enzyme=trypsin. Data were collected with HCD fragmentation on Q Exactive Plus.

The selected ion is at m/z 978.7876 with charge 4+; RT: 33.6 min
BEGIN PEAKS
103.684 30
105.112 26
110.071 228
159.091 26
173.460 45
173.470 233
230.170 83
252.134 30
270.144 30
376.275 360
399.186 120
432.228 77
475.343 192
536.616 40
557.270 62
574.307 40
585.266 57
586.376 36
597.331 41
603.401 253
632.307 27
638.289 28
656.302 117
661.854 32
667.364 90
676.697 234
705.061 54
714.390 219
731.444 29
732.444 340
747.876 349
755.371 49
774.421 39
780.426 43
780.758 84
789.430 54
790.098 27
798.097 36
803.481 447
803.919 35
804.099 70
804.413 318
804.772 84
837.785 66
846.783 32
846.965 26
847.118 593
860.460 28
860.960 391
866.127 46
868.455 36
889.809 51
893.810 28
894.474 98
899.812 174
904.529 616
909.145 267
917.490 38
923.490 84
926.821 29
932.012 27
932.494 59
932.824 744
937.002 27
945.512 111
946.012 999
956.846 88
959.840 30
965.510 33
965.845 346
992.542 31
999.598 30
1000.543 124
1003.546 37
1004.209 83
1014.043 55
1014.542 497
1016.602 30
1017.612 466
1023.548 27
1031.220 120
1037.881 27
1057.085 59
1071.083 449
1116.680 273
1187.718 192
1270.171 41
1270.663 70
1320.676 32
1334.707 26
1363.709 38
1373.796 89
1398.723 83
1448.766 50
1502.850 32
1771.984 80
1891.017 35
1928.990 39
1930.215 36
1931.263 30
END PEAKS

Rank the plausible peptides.
[TMT6plex]-SDAEGFK[TMT6plex]EGDLIVAHLPTAEWAVLTAEQVK[TMT6plex]
Est. probability: 99%

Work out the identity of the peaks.
b14^2+ = 946.01, b22^3+ = 932.82, y6 = 904.53, b20^3+ = 847.12, b15^2+ = 1014.54, y7 = 1017.61, b16^2+ = 1071.08, y5 = 803.48, b12^2+ = 860.96, y1 = 376.28, b10^2+ = 747.88, b23^3+ = 965.85, y4 = 732.44, b11^2+ = 804.41, y8 = 1116.68, b21^3+ = 909.15, y3 = 603.40, b15^3+ = 676.70, imm. H = 110.07, b16^3+ = 714.39, y9 = 1187.72, y2 = 475.34, int(PTAE) = 399.19, int(PTAEWA) = 656.30, y10 = 1373.80, b18^3+ 13C = 780.76, cleaved tag = 230.17, b22^2+ = 1398.72, y14 = 1771.98, b2 = 432.23, b20^2+ 13C = 1270.66, b19^3+ = 804.10, int(PTAEW) = 585.27, b18^3+ = 780.43, b7^2+ = 597.33, b20^2+ = 1270.17, b24^3+ = 1003.55, y3-NH3 = 586.38, b14 = 1891.02, y11 = 1502.85, b8^2+ = 661.85, y7-H2O = 999.60, int(PTA) = 270.14, int(PTA-H2O) = 252.13, b4 = 632.31, b14-H2O^2+ = 937.00, imm. W = 159.09

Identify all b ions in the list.
b2, b4, b7, b8, b10, b11, b12, b14, b15, b16, b18, b19, b20, b21, b22, b23 and b24.